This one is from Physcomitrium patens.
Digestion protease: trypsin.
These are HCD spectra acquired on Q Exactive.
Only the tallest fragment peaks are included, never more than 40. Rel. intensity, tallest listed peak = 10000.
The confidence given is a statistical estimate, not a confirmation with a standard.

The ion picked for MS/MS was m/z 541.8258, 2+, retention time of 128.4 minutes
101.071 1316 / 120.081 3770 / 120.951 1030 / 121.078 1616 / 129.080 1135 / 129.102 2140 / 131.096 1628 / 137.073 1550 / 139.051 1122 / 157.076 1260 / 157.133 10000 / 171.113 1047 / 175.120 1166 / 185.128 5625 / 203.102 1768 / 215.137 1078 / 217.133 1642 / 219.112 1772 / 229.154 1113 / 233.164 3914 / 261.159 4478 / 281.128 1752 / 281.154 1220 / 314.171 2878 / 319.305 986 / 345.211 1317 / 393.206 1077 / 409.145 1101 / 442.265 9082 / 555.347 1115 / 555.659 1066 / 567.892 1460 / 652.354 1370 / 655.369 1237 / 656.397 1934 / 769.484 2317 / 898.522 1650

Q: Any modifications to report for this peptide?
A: No, nothing to report.

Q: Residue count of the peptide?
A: 10 residues in total.

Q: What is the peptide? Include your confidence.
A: AIELTLPPTK (prob. 0.99)

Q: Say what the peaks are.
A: [(345.211, "y3"), (442.265, "y4"), (555.347, "y5"), (656.397, "y6"), (769.484, "y7"), (898.522, "y8"), (185.128, "b2"), (314.171, "b3"), (129.102, "y1-H2O"), (157.133, "a2"), (215.137, "int. LT")]

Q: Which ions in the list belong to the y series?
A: y3, y4, y5, y6, y7 and y8.

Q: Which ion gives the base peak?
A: Ion a2 is the peak at m/z 157.133: the first 2 residues (AI), charge 1+, minus CO.